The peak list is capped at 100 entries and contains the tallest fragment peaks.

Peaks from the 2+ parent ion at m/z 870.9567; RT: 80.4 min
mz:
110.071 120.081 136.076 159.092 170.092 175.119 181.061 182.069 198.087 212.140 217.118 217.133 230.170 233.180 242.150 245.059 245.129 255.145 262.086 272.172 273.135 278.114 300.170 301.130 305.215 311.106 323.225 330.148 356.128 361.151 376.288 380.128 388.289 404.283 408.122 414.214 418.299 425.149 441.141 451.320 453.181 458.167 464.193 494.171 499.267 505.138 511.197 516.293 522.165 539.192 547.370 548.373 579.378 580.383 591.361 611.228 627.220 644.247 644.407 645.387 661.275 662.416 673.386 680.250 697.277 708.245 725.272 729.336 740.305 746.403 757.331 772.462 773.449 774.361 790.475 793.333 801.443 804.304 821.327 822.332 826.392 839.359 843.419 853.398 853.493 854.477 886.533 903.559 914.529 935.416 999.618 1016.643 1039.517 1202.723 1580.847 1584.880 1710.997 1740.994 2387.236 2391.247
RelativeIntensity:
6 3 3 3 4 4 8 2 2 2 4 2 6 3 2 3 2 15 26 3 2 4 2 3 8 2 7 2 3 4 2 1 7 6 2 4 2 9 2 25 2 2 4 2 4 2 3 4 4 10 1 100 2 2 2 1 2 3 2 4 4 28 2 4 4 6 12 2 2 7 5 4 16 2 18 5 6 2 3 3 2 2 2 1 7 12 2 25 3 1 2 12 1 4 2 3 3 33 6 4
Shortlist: {"NM(+15.99)YNWLLQNPK(+304.21)": "high"}
PTMs: oxidation on M2 and a TMTpro tag on K11 | Formula: C73[13C]7H122N18[15N]2O21S | Calculated monoisotopic mass: 1739.8990 Da | Intensity explained: 60% | Source protein: Auxilin (Dnajc6, A0A8I6AMT9) | Residues: 202-212 | Protein's organism: Rattus norvegicus
Annotated peaks: 451.32 y1; 548.37 y2; 662.42 y3; 790.48 y4; 903.56 y5; 1016.64 y6; 1202.72 y7; 262.09 b2; 425.15 b3; 539.19 b4; 725.27 b5; 644.41 y3-H2O; 645.39 y3-NH3; 772.46 y4-H2O; 773.45 y4-NH3; 886.53 y5-NH3; 999.62 y6-NH3; 198.09 b2-CH4SO; 245.06 b2-NH3; 361.15 b3-CH4SO; 408.12 b3-NH3; 522.17 b4-NH3; 661.28 b5-CH4SO; 708.25 b5-NH3; 774.36 b6-CH4SO; 821.33 b6-NH3; 511.20 a4; 697.28 a5; 242.15 int LQ; 273.14 int NW-CO; 278.11 int YN; 300.17 int WL; 301.13 int NW; 311.11 int M(+15.99)Y; 414.21 int NWL; 464.19 int YNW; 611.23 int M(+15.99)YNW; 136.08 Imm-Y; 159.09 Imm-W; 305.22 tag ion

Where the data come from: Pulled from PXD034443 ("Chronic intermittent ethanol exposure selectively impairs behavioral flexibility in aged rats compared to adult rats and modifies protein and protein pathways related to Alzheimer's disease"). Source species: Rattus norvegicus. Sample details: material: hippocampus; time: young adult (8 weeks old at start); tmt mix: ethanol gavage and water gavage rats; fraction: 7. Enzymatic digestion was performed using trypsin. Instrument of acquisition: Q Exactive HF.